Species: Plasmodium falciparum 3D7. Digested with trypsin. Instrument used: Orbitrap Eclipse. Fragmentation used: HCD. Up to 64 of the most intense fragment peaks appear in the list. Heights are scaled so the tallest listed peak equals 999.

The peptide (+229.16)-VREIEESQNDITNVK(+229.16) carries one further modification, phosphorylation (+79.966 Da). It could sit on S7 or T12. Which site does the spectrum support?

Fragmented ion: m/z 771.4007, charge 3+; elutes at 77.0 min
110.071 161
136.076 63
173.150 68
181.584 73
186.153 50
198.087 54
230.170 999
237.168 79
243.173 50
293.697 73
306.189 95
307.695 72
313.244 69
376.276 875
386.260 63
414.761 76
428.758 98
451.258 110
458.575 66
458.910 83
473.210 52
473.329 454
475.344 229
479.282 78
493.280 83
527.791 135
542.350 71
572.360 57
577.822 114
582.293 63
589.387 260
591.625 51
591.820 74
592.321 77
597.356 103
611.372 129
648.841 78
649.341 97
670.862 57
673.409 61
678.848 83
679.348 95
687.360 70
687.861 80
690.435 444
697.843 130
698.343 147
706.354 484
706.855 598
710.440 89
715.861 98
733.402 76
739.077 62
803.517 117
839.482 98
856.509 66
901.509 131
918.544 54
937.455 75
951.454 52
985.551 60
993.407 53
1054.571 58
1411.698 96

The modified site is S7, giving (+229.16)-VREIEES(+79.97)QNDITNVK(+229.16). S7 accounts for y4 at 690.435, y5 at 803.517 and y6 at 918.544, which T12 cannot do.

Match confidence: very high
Fragment ions: 230.170 = tag ion | 243.173 = b2^2 | 307.695 = b3^2 | 376.276 = y1 | 428.758 = b5^2 | 451.258 = y6-NH3^2 | 475.344 = y2 | 493.280 = b6^2 | 527.791 = b7-H3PO4^2 | 572.360 = y3-NH3 | 589.387 = y3 | 591.820 = b8-H3PO4^2 | 592.321 = b8-H3PO4^2 isotope | 597.356 = b3-NH3 | 648.841 = b9-H3PO4^2 | 649.341 = b9-H3PO4^2 isotope | 673.409 = y4-NH3 | 690.435 = y4 | 706.354 = b10-H3PO4^2 | 706.855 = b10-H3PO4^2 isotope | 710.440 = b4-NH3 | 803.517 = y5 | 839.482 = b5-NH3 | 856.509 = b5 | 918.544 = y6 | 985.551 = b6 | 1054.571 = b7-H3PO4 | 1411.698 = b10-H3PO4